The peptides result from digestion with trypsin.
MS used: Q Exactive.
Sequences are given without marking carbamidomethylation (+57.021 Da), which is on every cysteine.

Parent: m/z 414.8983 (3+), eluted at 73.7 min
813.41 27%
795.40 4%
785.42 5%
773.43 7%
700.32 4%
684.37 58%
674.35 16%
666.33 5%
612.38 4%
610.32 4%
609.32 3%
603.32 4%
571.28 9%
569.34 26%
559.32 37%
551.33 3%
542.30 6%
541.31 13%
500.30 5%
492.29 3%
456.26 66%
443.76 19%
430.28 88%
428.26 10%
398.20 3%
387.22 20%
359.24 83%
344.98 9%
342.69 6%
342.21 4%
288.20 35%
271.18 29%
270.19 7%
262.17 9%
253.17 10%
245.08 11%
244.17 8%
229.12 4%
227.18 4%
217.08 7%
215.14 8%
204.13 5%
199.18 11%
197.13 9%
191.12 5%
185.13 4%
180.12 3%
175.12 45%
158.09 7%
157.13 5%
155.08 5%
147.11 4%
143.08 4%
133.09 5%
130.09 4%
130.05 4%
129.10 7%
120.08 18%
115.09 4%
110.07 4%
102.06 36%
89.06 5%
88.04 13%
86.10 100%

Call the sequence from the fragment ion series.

The neutral mass is 1241.673 Da for the 3+ precursor at m/z 414.8983.

Beginning at water plus a proton (19.018), read the y ions from the C-terminus:
y1 175.12: +156.10 = R
y2 288.20: +113.08 = L/I
y3 359.24: +71.04 = A
y4 430.28: +71.04 = A
y5 559.32: +129.04 = E
y6 674.35: +115.03 = D
The gap from the last y ion to the whole peptide (MH+) is 568.33, which corresponds to a gap, not read here

We read the b series from the N-terminus, starting from a proton (1.007):
b2 270.19: +269.18 = a gap that fits L/I + R (order open)
b? 456.26: +186.07 = a gap that fits W, or A + D, or E + G (order open)
b? 569.34: +113.08 = L/I
b? 684.37: +115.03 = D
b? 813.41: +129.04 = E

Partial sequence: [269.18 Da][186.07 Da]LDEAALR. L stands for leucine or isoleucine, which have the same mass.

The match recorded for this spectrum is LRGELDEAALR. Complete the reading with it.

- LR: calculated 269.185, observed 269.18
- GE: calculated 186.064, observed 186.07
Its calculated mass is 1241.673 Da, and the precursor gives 1241.673.

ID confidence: 99%
Fragment ions: {"imm L/I": 86.10, "imm D": 88.04, "imm E": 102.06, "AA-CO internal": 115.09, "AA internal": 143.08, "AL-CO internal": 157.13, "y1-NH3": 158.09, "y1": 175.12, "y3++": 180.12, "AL internal": 185.13, "DE-CO internal": 217.08, "LD internal": 229.12, "DE internal": 245.08, "b2-NH3": 253.17, "b2": 270.19, "y2-NH3": 271.18, "y2": 288.20, "y3-NH3": 342.21, "b6++": 342.69, "y3": 359.24, "b7-H2O++": 398.20, "a4": 428.26, "y4": 430.28, "b4": 456.26, "y5-H2O": 541.31, "b5-H2O": 551.33, "y5": 559.32, "b5": 569.34, "y6": 674.35, "b6": 684.37, "a7": 785.42, "b7-H2O": 795.40, "b7": 813.41}